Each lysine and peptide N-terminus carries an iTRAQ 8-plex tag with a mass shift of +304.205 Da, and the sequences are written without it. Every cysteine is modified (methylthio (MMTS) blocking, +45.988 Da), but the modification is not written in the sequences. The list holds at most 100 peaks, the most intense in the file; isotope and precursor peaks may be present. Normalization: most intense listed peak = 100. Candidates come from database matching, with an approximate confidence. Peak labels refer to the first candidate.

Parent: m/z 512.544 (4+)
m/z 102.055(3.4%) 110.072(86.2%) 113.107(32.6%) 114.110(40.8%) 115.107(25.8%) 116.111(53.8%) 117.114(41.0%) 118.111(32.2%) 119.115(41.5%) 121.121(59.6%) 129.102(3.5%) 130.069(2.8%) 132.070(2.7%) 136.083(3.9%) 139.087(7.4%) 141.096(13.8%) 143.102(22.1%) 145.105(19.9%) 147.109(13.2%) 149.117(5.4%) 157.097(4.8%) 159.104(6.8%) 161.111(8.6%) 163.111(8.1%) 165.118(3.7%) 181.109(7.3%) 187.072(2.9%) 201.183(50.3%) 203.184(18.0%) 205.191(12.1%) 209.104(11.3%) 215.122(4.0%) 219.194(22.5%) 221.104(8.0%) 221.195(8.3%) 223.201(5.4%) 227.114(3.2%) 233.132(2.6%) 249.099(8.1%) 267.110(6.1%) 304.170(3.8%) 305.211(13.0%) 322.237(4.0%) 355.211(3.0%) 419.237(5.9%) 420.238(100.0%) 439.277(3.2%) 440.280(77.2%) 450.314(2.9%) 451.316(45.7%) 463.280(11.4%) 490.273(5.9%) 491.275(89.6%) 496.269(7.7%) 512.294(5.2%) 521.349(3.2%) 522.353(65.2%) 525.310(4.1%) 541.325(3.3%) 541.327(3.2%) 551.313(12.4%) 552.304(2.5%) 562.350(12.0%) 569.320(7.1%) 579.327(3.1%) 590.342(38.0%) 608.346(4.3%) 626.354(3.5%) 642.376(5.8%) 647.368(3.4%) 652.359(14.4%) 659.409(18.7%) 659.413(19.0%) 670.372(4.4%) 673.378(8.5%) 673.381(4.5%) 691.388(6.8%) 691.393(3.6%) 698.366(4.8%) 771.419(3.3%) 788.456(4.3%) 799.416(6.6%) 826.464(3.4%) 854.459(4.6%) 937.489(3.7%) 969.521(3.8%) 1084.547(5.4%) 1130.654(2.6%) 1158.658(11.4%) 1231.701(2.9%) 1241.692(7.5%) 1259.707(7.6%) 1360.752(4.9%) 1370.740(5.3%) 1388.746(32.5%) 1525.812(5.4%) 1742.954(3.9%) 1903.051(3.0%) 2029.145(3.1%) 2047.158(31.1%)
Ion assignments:
m/z 451.316: y_1
m/z 522.353: y_2
m/z 659.413: y_3
m/z 788.456: y_4
m/z 551.313: y_7++
m/z 1130.654: b_8
m/z 1259.707: b_9
m/z 1388.746: b_10
m/z 1525.812: b_11
m/z 642.376: y_3-NH3
m/z 771.419: y_4-NH3
m/z 1241.692: b_9-H2O
m/z 1370.740: b_10-H2O
m/z 1360.752: a_10
m/z 2047.158: precursor
m/z 102.055: immonium E
m/z 110.072: immonium H
m/z 305.211: cleaved tag
m/z 113.107: tag reporter
m/z 114.110: tag reporter
m/z 115.107: tag reporter
m/z 116.111: tag reporter
m/z 117.114: tag reporter
m/z 118.111: tag reporter
m/z 119.115: tag reporter
m/z 121.121: tag reporter
Proposed peptide: LLEQGTLAEEHAK
Conf.: 90%
Other contenders: none
PTMs: only the fixed ones
Molecular formula: C76[13C]14H151N23[15N]2O28
Cleavages seen: 6 of 12
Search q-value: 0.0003
Taxon: Homo sapiens
Neutral mass: 2046.147 Da

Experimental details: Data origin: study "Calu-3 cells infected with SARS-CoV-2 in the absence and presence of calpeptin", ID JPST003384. Sample source (organism): Homo sapiens. Conditions of this sample: strain: Calu-3; material: cells. Digested with trypsin. Spectra from TripleTOF 5600.